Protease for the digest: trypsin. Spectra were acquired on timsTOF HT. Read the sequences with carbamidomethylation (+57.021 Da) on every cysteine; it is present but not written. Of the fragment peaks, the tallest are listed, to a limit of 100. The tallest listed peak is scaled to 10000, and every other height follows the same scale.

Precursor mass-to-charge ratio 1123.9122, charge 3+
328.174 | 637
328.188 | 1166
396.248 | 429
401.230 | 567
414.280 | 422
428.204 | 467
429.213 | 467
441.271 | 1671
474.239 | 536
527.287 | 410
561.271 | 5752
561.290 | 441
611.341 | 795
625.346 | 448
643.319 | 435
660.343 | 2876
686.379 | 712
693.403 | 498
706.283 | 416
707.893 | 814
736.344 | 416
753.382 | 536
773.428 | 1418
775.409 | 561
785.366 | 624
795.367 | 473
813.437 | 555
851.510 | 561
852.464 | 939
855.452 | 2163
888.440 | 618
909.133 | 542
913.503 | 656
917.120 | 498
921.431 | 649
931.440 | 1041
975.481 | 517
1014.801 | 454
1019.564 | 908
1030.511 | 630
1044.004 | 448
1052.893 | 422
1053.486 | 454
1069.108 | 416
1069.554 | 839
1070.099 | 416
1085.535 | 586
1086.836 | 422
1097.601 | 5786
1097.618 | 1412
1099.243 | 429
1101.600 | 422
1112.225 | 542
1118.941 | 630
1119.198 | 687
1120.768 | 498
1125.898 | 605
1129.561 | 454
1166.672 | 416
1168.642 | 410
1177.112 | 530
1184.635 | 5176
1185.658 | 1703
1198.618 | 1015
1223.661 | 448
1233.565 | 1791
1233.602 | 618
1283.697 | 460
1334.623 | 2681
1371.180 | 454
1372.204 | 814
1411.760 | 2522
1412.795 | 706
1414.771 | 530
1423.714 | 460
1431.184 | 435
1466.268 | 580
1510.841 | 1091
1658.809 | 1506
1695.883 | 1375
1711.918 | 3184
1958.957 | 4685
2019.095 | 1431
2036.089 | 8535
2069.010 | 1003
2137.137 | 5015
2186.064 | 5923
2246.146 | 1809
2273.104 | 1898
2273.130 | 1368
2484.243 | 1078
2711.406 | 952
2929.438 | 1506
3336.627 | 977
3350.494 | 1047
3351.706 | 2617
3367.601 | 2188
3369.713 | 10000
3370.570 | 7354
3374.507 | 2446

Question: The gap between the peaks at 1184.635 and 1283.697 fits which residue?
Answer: The observed gap, 99.062, agrees with the residue mass of valine (V), 99.068.

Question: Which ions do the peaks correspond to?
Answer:
- b3, 328.188
- b4, 441.271
- y4, 474.239
- y5, 561.271
- b6-H2O, 611.341
- y6-NH3, 643.319
- y6, 660.343
- b7, 686.379
- y7, 773.428
- y10, 1097.601
- y11, 1184.635
- y22^2, 1198.618
- b12, 1233.565
- y23-NH3^2, 1233.602
- y12, 1283.697
- b13, 1334.623
- y26^2, 1371.180
- y13, 1411.760
- y14, 1510.841
- b16, 1658.809
- y16, 1711.918
- b19, 1958.957
- y19-NH3, 2019.095
- y19, 2036.089
- b20-H2O, 2069.010
- y20, 2137.137
- b21, 2186.064
- b22, 2273.104
- b24, 2484.243
- y28, 2929.438
- prec, 3369.713

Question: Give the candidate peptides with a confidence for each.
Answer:
#1 DVLISTGSNSCVTPNISNVQVSPNLLVSNANR, 99%

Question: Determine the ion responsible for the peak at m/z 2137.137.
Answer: Ion y20 is the peak at m/z 2137.137: the last 20 residues (TPNISNVQVSPNLLVSNANR), charge 1+.

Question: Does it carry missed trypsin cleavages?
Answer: None present.

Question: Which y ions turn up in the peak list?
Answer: y4, y5, y6, y7, y10, y11, y12, y13, y14, y16, y19, y20, y22, y26 and y28.

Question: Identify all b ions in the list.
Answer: b3, b4, b7, b12, b13, b16, b19, b21, b22 and b24.